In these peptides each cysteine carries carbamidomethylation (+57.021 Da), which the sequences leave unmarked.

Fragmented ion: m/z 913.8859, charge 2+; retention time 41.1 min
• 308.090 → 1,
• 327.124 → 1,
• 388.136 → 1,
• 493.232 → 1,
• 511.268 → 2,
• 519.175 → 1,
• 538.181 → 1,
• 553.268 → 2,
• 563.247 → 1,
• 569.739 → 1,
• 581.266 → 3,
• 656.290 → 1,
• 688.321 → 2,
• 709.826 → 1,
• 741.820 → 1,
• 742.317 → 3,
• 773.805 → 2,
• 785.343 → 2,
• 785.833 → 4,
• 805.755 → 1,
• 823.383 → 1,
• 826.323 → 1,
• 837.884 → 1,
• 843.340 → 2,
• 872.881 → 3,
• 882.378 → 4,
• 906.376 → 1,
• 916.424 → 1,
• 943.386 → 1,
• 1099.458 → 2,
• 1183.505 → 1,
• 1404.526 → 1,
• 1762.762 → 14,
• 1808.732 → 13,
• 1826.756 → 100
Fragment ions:
1099.458  y9
741.820  y12++
785.343  y13++
581.266  b5
843.340  b7
1404.526  b12
493.232  y4-NH3
327.124  b3-H2O
563.247  b5-H2O
553.268  a5
1826.756  prec
Peptide: EQSHVM(ox)DVMEDSFTR - 0.90
Chemical formula: C74H115N21O29S2 | Mass error: -2.1 ppm | Matched intensity: 64% | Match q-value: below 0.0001 | From protein: Clusterin (CLU, P17697) | Protein positions: 162-176 | Organism: Bos taurus | Observed mass: 1825.757 Da

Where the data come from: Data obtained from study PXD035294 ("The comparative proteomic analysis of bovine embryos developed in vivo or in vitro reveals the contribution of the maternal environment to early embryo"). In terms of species, the sample is from Bos taurus. Sample details: material: pool of 4 embryos; time: 4-6 cell stage. enzyme=trypsin. The measurements were made on timsTOF.